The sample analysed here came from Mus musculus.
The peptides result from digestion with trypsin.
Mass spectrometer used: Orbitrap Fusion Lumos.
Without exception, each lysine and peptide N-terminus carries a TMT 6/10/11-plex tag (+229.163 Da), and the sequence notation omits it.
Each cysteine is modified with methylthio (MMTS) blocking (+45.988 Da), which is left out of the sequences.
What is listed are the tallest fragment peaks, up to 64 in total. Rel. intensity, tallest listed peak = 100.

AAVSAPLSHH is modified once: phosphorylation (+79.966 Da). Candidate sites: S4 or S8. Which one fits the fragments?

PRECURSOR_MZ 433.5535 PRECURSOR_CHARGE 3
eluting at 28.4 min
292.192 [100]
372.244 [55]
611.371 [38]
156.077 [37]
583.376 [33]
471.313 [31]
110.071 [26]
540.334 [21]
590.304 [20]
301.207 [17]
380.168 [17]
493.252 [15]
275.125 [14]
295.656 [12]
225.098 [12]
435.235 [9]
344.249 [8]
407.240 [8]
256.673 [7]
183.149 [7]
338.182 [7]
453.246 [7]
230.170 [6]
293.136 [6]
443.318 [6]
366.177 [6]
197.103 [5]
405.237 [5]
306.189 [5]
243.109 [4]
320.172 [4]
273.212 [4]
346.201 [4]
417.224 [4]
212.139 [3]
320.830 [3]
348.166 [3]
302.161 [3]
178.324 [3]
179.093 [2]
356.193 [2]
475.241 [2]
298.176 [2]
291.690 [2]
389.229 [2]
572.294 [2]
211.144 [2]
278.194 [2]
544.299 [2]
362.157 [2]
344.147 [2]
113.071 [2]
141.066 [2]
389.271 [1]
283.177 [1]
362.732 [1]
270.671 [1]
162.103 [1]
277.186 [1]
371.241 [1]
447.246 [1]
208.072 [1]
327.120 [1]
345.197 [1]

S4 fits y3+ at 380.168, y4+ at 493.252 and y5+ at 590.304; the alternative, S8, fails to. S4 bears the modification, and the peptide is AAVS[+79.9663]APLSHH.

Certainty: 0.99
Fragment matches: 110.071 [imm(H)], 156.077 [y1+], 183.149 [int PL-CO], 197.103 [int SH-CO], 211.144 [int PL], 225.098 [int SH], 230.170 [whole tag], 273.212 [a1+], 275.125 [y2-H2O+], 293.136 [y2+], 295.656 [y5++], 298.176 [int PLS], 301.207 [b1+], 320.172 [int LSH-H2O], 338.182 [int LSH], 344.249 [a2+], 362.157 [y3-H2O+], 372.244 [b2+], 380.168 [y3+], 435.235 [int PLSH], 443.318 [a3+], 471.313 [b3+], 475.241 [y4-H2O+], 493.252 [y4+], 540.334 [b4-H3PO4+], 572.294 [b9++], 590.304 [y5+], 611.371 [b5-H3PO4+]